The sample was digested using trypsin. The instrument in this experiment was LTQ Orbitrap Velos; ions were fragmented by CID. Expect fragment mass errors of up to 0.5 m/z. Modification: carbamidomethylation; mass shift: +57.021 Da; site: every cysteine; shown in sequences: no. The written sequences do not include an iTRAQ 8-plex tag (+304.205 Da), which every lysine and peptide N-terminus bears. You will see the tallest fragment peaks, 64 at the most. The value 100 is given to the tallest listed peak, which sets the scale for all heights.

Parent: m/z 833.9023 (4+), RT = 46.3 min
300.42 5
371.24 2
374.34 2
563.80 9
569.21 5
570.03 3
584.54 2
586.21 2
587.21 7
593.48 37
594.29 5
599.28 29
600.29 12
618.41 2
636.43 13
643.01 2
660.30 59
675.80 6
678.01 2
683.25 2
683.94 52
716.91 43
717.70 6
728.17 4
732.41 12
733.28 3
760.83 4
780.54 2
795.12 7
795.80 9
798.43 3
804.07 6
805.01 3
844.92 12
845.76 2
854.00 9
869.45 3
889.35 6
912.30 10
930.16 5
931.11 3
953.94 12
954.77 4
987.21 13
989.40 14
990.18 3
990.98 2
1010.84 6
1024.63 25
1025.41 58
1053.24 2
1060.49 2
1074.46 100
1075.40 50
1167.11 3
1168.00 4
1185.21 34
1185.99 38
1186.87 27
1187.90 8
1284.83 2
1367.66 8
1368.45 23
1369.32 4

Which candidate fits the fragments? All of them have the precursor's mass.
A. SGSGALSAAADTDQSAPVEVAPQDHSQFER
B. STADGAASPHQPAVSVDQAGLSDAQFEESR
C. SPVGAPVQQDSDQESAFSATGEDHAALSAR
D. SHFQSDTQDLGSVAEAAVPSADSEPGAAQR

Option D.

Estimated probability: 0.99
Fragment ions:
mz,ion
1074.46,b18++
1025.41,b17++
593.48,y12++
1185.21,y12+
599.28,y6+
989.40,b16++ or b6-NH3+
844.92,b13-H2O++
732.41,b10++
953.94,b15++
600.29,y6+ isotope
912.30,y9-H2O+
854.00,b13++
1367.66,b24++
675.80,b9++
760.83,b11++
728.17,y7+
798.43,y8-NH3+
643.01,y13++
374.34,y3+
618.41,b8++